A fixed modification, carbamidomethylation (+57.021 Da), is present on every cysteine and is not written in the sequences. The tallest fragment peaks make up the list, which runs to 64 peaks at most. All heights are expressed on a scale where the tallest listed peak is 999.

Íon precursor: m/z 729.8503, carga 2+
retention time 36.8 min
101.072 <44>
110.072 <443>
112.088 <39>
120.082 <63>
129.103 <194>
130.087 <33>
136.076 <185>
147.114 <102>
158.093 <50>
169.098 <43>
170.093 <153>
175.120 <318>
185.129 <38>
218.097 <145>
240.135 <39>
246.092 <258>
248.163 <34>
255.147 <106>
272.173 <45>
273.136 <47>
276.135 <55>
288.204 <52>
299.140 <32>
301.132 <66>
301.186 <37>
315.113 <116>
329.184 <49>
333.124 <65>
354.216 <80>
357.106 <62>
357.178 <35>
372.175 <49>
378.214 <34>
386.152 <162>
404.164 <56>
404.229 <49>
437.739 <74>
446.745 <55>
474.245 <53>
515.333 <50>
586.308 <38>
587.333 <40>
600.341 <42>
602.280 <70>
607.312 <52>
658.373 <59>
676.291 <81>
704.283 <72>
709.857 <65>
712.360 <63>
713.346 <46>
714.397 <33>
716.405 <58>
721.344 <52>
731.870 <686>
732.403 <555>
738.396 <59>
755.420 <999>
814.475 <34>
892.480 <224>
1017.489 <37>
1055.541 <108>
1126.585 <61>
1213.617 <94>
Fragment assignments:
| m/z | ion |
|---|---|
| 110.072 | imm(H) |
| 112.088 | imm(R-NH3) |
| 136.076 | imm(Y) |
| 158.093 | y1-NH3 |
| 169.098 | PA internal |
| 175.120 | y1 |
| 185.129 | AI internal |
| 218.097 | a2 |
| 246.092 | b2 |
| 273.136 | YH-CO internal |
| 301.132 | YH internal |
| 315.113 | b3-H2O |
| 333.124 | b3 |
| 378.214 | y7++ |
| 386.152 | b4-H2O |
| 404.164 | b4 |
| 446.745 | y8++ |
| 474.245 | y4 |
| 587.333 | y5 |
| 607.312 | y11++ |
| 658.373 | y6 |
| 676.291 | a6 |
| 704.283 | b6 |
| 721.344 | prec-NH3++ |
| 738.396 | y7-NH3 |
| 755.420 | y7 |
| 892.480 | y8 |
| 1055.541 | y9 |
| 1126.585 | y10 |
| 1213.617 | y11 |
Putative peptide: NMSAYHPAINANR, probability 99%
PTMs: none
Chemical formula: C61H95N21O19S
Monoisotopic mass: 1457.6834 Da
Precursor mass error: +1.8 ppm
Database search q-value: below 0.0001
Protein: ATP-binding cassette glutathione S-conjugate transporter (YCF1, A0A1D8PR42)
Position in protein: 1200-1212

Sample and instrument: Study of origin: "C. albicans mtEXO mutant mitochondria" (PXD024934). Sample: Candida albicans. The sample: material: isolated mitochondria; extract: FASP trypsin digest. For digestion, trypsin was used. Instrument: LTQ Orbitrap Elite; fragmentation: HCD.